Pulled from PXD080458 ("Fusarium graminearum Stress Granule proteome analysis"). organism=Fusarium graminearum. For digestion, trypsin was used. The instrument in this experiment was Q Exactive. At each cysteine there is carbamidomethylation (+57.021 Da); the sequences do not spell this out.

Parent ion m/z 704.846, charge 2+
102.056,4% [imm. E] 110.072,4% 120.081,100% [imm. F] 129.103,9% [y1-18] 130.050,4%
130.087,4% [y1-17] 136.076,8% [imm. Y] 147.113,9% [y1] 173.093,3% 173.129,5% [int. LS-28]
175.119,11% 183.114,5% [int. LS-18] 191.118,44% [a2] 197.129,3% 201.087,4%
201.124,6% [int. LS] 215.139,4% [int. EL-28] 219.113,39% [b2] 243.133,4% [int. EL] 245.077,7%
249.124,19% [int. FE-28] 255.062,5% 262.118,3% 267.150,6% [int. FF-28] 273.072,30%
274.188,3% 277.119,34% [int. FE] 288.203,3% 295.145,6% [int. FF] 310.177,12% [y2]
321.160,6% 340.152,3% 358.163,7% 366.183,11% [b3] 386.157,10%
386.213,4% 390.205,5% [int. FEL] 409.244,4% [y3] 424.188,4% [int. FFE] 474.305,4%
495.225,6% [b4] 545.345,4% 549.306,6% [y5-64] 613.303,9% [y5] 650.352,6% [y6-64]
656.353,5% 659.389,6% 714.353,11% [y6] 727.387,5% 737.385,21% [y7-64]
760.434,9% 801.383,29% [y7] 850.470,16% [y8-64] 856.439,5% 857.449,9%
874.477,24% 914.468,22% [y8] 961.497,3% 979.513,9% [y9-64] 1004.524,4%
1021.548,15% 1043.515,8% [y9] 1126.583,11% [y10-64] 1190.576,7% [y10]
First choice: AFFELSTGM(+15.99)VYK
P(correct): 99%
Chemical formula: C66H97N13O19S | Intensity explained: 71% | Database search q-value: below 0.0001 | Precursor neutral mass: 1407.677 Da | Order taken from the database: A1-F2, G8-M9